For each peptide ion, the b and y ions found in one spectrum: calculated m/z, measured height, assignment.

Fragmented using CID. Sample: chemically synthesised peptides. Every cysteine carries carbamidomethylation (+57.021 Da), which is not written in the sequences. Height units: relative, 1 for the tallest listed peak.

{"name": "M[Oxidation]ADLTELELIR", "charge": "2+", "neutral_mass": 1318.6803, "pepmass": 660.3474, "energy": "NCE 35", "peaks": [[219.080,0.20,"b2+"],[288.203,0.15,"y2+"],[334.107,0.31,"b3+"],[401.287,0.31,"y3+"],[437.256,0.01,"y7++"],[447.191,0.31,"b4+"],[493.798,0.01,"y8++"],[530.330,0.51,"y4+"],[548.238,0.17,"b5+"],[551.311,0.01,"y9++"],[643.414,0.41,"y5+"],[677.281,0.10,"b6+"],[772.456,0.60,"y6+"],[790.365,0.18,"b7+"],[873.504,1.00,"y7+"],[919.408,0.17,"b8+"],[986.588,0.37,"y8+"],[1032.492,0.16,"b9+"],[1101.615,0.40,"y9+"],[1145.576,0.22,"b10+"],[1172.652,0.03,"y10+"]]}

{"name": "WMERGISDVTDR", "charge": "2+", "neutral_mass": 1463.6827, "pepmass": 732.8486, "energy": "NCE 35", "peaks": [[290.146,0.05,"y2+"],[318.127,0.01,"b2+"],[387.192,0.18,"b6++"],[391.194,0.04,"y3+"],[403.206,0.02,"y7++"],[447.170,0.02,"b3+"],[488.221,0.03,"b8++"],[490.262,0.75,"y4+"],[509.767,0.20,"y9++"],[537.755,0.03,"b9++"],[574.289,0.06,"y10++"],[588.279,0.08,"b10++"],[603.271,0.16,"b4+"],[605.289,0.11,"y5+"],[639.809,0.08,"y11++"],[660.292,0.06,"b5+"],[692.321,0.20,"y6+"],[773.376,0.03,"b6+"],[805.405,0.03,"y7+"],[860.408,0.05,"b7+"],[862.427,0.23,"y8+"],[975.435,1.00,"b8+"],[1018.528,0.02,"y9+"],[1074.504,0.08,"b9+"],[1147.570,0.01,"y10+"],[1175.551,0.04,"b10+"],[1278.611,0.01,"y11+"],[1290.578,0.54,"b11+"]]}

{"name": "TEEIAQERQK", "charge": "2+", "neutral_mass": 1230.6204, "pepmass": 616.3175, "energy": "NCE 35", "peaks": [[231.098,0.26,"b2+"],[275.171,0.09,"y2+"],[344.690,0.02,"y5++"],[360.140,0.50,"b3+"],[380.209,0.06,"y6++"],[431.272,0.47,"y3+"],[436.751,0.31,"y7++"],[473.224,0.23,"b4+"],[479.235,0.08,"b8++"],[501.272,0.98,"y8++"],[543.265,0.16,"b9++"],[544.261,0.20,"b5+"],[560.315,0.32,"y4+"],[565.794,0.11,"y9++"],[672.320,0.08,"b6+"],[688.374,0.50,"y5+"],[759.411,1.00,"y6+"],[801.362,0.15,"b7+"],[872.495,0.49,"y7+"],[957.464,0.22,"b8+"],[1001.537,0.27,"y8+"],[1085.522,0.17,"b9+"]]}

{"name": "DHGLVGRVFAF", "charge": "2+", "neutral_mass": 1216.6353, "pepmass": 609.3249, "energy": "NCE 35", "peaks": [[237.123,0.05,"y2+"],[253.093,0.47,"b2+"],[290.148,0.01,"b6++"],[310.115,0.22,"b3+"],[320.184,0.01,"y5++"],[348.695,0.01,"y6++"],[368.198,0.04,"b7++"],[384.192,0.03,"y3+"],[398.229,0.01,"y7++"],[417.733,0.13,"b8++"],[423.199,0.29,"b4+"],[483.260,0.03,"y4+"],[483.282,0.03,"y9++"],[491.267,0.48,"b9++"],[522.267,0.31,"b5+"],[526.785,1.00,"b10++"],[551.811,0.45,"y10++"],[579.289,0.03,"b6+"],[639.361,0.04,"y5+"],[696.383,0.64,"y6+"],[735.390,0.06,"b7+"],[795.451,0.65,"y7+"],[834.458,0.15,"b8+"],[908.535,0.18,"y8+"],[965.557,0.89,"y9+"],[981.526,0.11,"b9+"],[1052.564,0.08,"b10+"]]}

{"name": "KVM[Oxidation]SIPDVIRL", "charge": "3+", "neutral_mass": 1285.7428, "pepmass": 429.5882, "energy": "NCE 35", "peaks": [[132.102,0.04,"y1+"],[188.107,0.01,"b3++"],[201.147,0.01,"y3++"],[228.171,0.01,"b2+"],[250.681,0.04,"y4++"],[288.165,0.16,"b5++"],[288.203,0.16,"y2+"],[308.195,0.01,"y5++"],[336.691,0.03,"b6++"],[356.721,1.00,"y6++"],[375.206,0.03,"b3+"],[394.205,0.02,"b7++"],[401.287,0.21,"y3+"],[413.263,0.03,"y7++"],[443.739,0.14,"b8++"],[456.779,0.02,"y8++"],[462.238,0.04,"b4+"],[500.281,0.08,"b9++"],[500.355,0.08,"y4+"],[530.297,0.02,"y9++"],[575.322,0.58,"b5+"],[578.331,0.10,"b10++"],[615.382,0.08,"y5+"],[672.375,0.01,"b6+"],[712.435,0.25,"y6+"],[787.402,0.06,"b7+"],[825.519,0.01,"y7+"],[886.470,0.01,"b8+"],[912.551,0.01,"y8+"]]}

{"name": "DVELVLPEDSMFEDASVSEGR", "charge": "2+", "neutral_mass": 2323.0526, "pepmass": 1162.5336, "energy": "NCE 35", "peaks": [[344.145,0.02,"b3+"],[361.183,0.01,"y3+"],[448.215,0.11,"y4+"],[457.229,0.09,"b4+"],[547.283,0.02,"y5+"],[548.749,0.01,"y10++"],[556.298,0.19,"b5+"],[634.315,0.07,"y6+"],[669.382,0.20,"b6+"],[705.353,0.03,"y7+"],[715.299,0.01,"y13++"],[766.435,0.01,"b7+"],[779.820,0.01,"y14++"],[820.380,0.06,"y8+"],[828.346,0.07,"y15++"],[884.888,0.13,"y16++"],[895.477,0.01,"b8+"],[934.423,0.02,"y17++"],[949.422,0.06,"y9+"],[990.965,0.06,"y18++"],[1010.504,0.01,"b9+"],[1055.486,0.02,"y19++"],[1096.491,0.08,"y10+"],[1097.536,0.05,"b10+"],[1105.020,0.01,"y20++"],[1227.531,0.03,"y11+"],[1228.577,0.04,"b11+"],[1314.563,0.05,"y12+"],[1375.645,0.04,"b12+"],[1429.590,0.03,"y13+"],[1504.688,0.03,"b13+"],[1558.633,0.01,"y14+"],[1619.714,0.02,"b14+"],[1655.685,1.00,"y15+"],[1690.752,0.05,"b15+"],[1768.769,0.26,"y16+"],[1777.784,0.02,"b16+"],[1867.838,0.04,"y17+"],[1876.852,0.08,"b17+"],[1963.884,0.01,"b18+"],[1980.922,0.01,"y18+"]]}

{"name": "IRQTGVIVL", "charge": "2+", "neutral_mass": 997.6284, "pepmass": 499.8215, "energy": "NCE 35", "peaks": [[231.170,0.26,"y2+"],[250.153,0.01,"b4++"],[270.192,0.03,"b2+"],[278.664,0.01,"b5++"],[344.254,0.09,"y3+"],[398.251,0.02,"b3+"],[434.274,1.00,"b8++"],[443.279,0.02,"y8++"],[443.323,0.02,"y4+"],[499.299,0.01,"b4+"],[500.344,0.01,"y5+"],[556.320,0.01,"b5+"],[601.392,0.01,"y6+"],[655.389,0.33,"b6+"],[729.451,0.01,"y7+"],[768.473,0.81,"b7+"],[867.541,0.17,"b8+"],[885.552,0.01,"y8+"]]}

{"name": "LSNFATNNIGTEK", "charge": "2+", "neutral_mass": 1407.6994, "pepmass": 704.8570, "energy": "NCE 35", "peaks": [[276.155,0.03,"y2+"],[315.166,0.08,"b3+"],[331.179,0.02,"y6++"],[377.203,0.14,"y3+"],[388.201,0.01,"y7++"],[434.225,0.67,"y4+"],[462.235,0.21,"b4+"],[474.243,0.01,"y9++"],[533.272,0.22,"b5+"],[547.309,0.16,"y5+"],[604.799,0.38,"y11++"],[634.320,0.07,"b6+"],[648.315,0.15,"y12++"],[661.352,0.19,"y6+"],[748.362,0.04,"b7+"],[775.394,0.41,"y7+"],[862.405,0.05,"b8+"],[876.442,0.93,"y8+"],[947.479,1.00,"y9+"],[975.489,0.21,"b9+"],[1032.511,0.07,"b10+"],[1094.548,0.24,"y10+"],[1133.559,0.04,"b11+"],[1208.591,0.06,"y11+"],[1262.601,0.08,"b12+"],[1295.623,0.02,"y12+"]]}